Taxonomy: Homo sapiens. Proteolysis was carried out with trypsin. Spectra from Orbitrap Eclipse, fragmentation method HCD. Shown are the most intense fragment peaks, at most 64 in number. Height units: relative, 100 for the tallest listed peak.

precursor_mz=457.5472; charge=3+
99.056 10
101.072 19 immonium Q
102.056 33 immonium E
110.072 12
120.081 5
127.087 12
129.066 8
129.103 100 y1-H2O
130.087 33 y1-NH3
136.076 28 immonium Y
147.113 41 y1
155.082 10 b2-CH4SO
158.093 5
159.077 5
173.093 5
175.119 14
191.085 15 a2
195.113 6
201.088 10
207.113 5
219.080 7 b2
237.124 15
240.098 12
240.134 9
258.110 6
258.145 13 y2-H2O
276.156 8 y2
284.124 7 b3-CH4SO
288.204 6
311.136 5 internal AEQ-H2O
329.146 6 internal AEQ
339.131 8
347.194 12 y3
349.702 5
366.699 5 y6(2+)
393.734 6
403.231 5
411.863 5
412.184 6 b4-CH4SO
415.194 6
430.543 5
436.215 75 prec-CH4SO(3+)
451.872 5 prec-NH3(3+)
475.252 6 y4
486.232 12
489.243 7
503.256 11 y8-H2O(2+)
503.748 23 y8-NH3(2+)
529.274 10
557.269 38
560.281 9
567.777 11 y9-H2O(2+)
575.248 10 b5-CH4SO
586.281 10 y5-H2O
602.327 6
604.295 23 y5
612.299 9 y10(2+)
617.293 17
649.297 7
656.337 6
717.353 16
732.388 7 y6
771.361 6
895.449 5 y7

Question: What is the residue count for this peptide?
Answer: 11 residues long.

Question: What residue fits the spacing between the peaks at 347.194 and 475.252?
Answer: The spacing comes out at 128.058. That corresponds to glutamine (Q), residue mass 128.059.

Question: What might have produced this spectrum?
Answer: {"M(ox)AEQYKEQAEK": "99%"}